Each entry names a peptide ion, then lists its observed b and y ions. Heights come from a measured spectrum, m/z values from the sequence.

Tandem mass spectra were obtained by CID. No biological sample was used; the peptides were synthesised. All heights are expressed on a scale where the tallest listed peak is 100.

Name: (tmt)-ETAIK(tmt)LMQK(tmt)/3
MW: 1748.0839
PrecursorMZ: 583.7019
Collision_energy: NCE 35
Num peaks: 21
359.213 26 b1
374.733 1 y4++
376.276 35 y1
460.260 13 b2
501.323 54 b5++
504.334 33 y2
531.298 26 b3
553.362 46 y5++
557.865 69 b6++
609.904 23 y6++
623.386 53 b7++
635.375 37 y3
644.382 18 b4
645.423 32 y7++
687.415 45 b8++
695.946 100 y8++
748.459 33 y4
1105.717 2 y5
1114.724 2 b6
1218.801 3 y6
1245.764 2 b7

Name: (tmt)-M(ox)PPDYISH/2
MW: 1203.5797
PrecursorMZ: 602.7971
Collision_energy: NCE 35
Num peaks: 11
243.109 17 y2
356.193 2 y3
377.206 9 b1
474.258 1 b2
519.256 16 y4
571.311 100 b3
686.338 20 b4
828.389 9 y7
849.401 11 b5
962.485 32 b6
1049.517 28 b7

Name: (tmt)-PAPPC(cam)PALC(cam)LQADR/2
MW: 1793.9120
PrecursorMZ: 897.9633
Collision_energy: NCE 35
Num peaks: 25
327.223 2 b1
398.260 41 b2
473.742 9 y8++
489.242 2 y4
495.313 3 b3
602.326 4 y5
650.810 1 y11++
699.337 36 y12++
752.396 11 b5
762.356 5 y6
849.449 1 b6
875.440 4 y7
920.486 5 b7
946.477 1 y8
1033.570 7 b8
1043.530 17 y9
1193.601 4 b9
1203.561 4 y10
1300.614 15 y11
1306.685 5 b10
1397.666 100 y12
1434.744 3 b11
1468.703 6 y13
1505.781 1 b12
1620.807 18 b13

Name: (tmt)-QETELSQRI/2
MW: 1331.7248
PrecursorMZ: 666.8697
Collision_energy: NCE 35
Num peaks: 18
288.203 3 y2
308.692 1 y5++
358.229 26 b1
373.214 2 y6++
416.262 5 y3
487.271 47 b2
488.259 9 y8++
503.294 26 y4
588.319 29 b3
601.322 54 b8++
616.378 67 y5
717.362 100 b4
745.420 10 y6
830.446 57 b5
846.468 45 y7
917.478 26 b6
975.511 31 y8
1045.536 16 b7

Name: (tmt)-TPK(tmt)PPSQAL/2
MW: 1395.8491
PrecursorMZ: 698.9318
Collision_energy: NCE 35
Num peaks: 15
331.198 41 y3
428.271 1 b2
441.794 3 b4++
485.300 1 y7++
490.321 1 b5++
515.282 4 y5
533.837 30 b6++
597.866 84 b7++
612.335 90 y6
633.385 62 b8++
785.529 49 b3
882.581 1 b4
969.593 3 y7
1066.666 100 b6
1194.725 2 b7

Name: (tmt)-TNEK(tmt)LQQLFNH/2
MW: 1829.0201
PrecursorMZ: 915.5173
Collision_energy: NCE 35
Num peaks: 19
417.188 2 y3
530.272 2 y4
574.303 3 b3
586.856 5 b6++
650.885 13 b7++
693.391 4 y9++
707.427 24 b8++
780.961 24 b9++
837.983 100 b10++
899.473 3 y7
931.561 4 b4
1044.645 5 b5
1172.704 7 b6
1256.731 3 y8
1300.763 6 b7
1385.774 1 y9
1413.847 6 b8
1560.915 4 b9
1674.958 4 b10

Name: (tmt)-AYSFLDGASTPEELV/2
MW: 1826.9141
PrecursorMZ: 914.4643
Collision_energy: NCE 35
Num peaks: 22
301.207 2 b1
464.271 2 b2
551.303 2 b3
586.308 67 y5
687.356 31 y6
698.371 7 b4
774.388 38 y7
811.455 15 b5
845.425 4 y8
902.447 3 y9
926.482 12 b6
983.504 6 b7
1017.474 8 y10
1054.541 84 b8
1130.558 3 y11
1141.573 42 b9
1242.620 100 b10
1277.626 2 y12
1364.658 1 y13
1468.716 2 b12
1527.721 2 y14
1597.758 3 b13

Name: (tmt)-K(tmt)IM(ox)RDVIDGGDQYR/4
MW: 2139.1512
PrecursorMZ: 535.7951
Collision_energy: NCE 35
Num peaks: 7
373.563 9 b5+++
466.241 27 y3
482.623 100 b8+++
558.980 45 b11+++
559.841 9 b5++
601.666 18 b12+++
695.311 45 y6

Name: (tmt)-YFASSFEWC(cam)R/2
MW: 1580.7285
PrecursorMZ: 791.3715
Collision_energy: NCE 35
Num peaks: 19
335.150 3 y2
393.234 43 b1
442.690 3 y6++
486.206 3 y7++
521.229 67 y3
540.302 39 b2
611.339 29 b3
650.271 9 y4
698.371 22 b4
785.403 1 b5
797.340 5 y5
884.372 14 y6
932.472 19 b6
971.404 30 y7
1042.441 42 y8
1061.514 100 b7
1189.510 73 y9
1247.593 23 b8
1407.624 16 b9

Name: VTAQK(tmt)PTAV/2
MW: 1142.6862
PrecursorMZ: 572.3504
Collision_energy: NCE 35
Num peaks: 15
201.123 3 b2
372.744 1 y5++
379.242 4 b5++
387.224 78 y4
400.219 6 b4
427.768 5 b6++
436.774 6 y6++
472.292 24 y7++
478.292 13 b7++
513.811 88 b8++
522.816 10 y8++
744.482 19 y5
757.477 100 b5
872.540 5 y6
943.577 6 y7

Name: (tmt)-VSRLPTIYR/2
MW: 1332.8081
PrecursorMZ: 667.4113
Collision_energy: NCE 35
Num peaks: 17
329.239 19 b1
338.182 9 y2
416.271 9 b2
442.282 9 b6++
451.266 7 y3
498.824 14 b7++
503.296 12 y8++
572.372 35 b3
580.355 65 b8++
649.367 84 y5
685.456 9 b4
762.451 47 y6
883.556 5 b6
918.552 2 y7
996.640 19 b7
1005.584 7 y8
1159.704 100 b8

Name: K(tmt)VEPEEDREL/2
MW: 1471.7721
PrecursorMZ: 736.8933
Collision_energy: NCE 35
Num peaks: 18
261.145 2 y2
406.739 2 b5++
417.246 50 y3
457.334 22 b2
471.261 4 b6++
528.774 1 b7++
532.273 33 y4
558.264 11 y9++
586.376 89 b3
606.825 43 b8++
661.315 22 y5
671.346 42 b9++
683.429 10 b4
812.472 21 b5
887.411 100 y7
941.514 29 b6
1016.453 9 y8
1056.541 55 b7

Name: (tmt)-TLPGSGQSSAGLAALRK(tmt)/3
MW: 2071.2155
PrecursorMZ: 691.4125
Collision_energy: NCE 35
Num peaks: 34
331.218 19 b1
358.753 2 y4++
376.276 13 y1
394.271 1 y5++
444.302 33 b2
450.813 1 y6++
479.324 6 y7++
514.843 6 y8++
532.377 1 y2
541.355 1 b3
558.359 4 y9++
598.376 5 b4
601.875 5 y10++
645.461 5 y3
665.904 9 y11++
685.408 19 b5
694.415 1 y12++
716.498 5 y4
737.931 6 y13++
742.430 5 b6
766.441 10 y14++
787.535 6 y5
814.968 100 y15++
848.981 9 b16++
870.488 8 b7
871.510 20 y16++
900.619 3 y6
957.641 61 y7
1028.678 2 y8
1044.552 1 b9
1115.710 3 y9
1172.611 2 b11
1202.742 2 y10
1474.854 1 y13